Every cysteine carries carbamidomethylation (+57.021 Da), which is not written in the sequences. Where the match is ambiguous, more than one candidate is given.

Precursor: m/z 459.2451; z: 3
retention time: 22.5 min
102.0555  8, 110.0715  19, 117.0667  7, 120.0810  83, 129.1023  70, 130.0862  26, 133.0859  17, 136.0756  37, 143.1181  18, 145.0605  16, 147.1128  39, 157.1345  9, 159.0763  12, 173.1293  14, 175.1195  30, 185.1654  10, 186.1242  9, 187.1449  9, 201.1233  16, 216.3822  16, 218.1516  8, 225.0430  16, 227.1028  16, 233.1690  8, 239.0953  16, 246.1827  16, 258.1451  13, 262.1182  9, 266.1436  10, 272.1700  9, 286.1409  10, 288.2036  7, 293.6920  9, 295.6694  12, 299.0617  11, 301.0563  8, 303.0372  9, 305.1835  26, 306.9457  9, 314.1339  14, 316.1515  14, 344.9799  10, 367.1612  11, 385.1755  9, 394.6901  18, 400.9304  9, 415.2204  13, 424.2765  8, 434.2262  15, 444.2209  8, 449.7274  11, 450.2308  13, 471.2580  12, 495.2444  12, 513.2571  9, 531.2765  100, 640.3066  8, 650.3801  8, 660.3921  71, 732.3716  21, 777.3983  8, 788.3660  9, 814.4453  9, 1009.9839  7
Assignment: GKDGIFNIPESAK
Certainty: almost certain
Chemical formula: C61H98N16O20; Theoretical neutral mass: 1374.7143 Da; Matched intensity: 43%; Bond coverage: 8 of 12; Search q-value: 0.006; Protein: Bromo domain-containing protein (H312_02738, A0A059EYC7); Organism: Anncaliia algerae; Precursor neutral mass: 1374.713 Da; Order not fixed by the main ion series: G1-K2, D3-I5, F6-N7
Peak labels: Imm-E at 102.0555; Imm-F at 120.0810; y1-H2O at 129.1023; y1-NH3 at 130.0862; y1 at 147.1128; b2 at 186.1242; y2-NH3 at 201.1233; y2 at 218.1516; y5 2+ at 266.1436; int. DGI at 286.1409; y3 at 305.1835; int. PES at 314.1339; int. PESA at 385.1755; y4 at 434.2262; b5 at 471.2580; y5 at 531.2765; b7 at 732.3716

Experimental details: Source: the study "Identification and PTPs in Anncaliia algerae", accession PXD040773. In terms of species, the sample is from Anncaliia algerae. Spores germinated 2 h at 20 °C; polar tubes sonicated and purified by centrifugation; proteins extracted (total SDS/DTT, SDS, or sequential SDS then DTT), trypsin digested; nano-LC C18, Q Exactive HF-X, data-dependent acquisition, Mascot search. Sample conditions: material: purified polar tubes from germinated spores; extract: 2.5% SDS extract. The peptides result from digestion with trypsin. Ion dissociation was performed by HCD.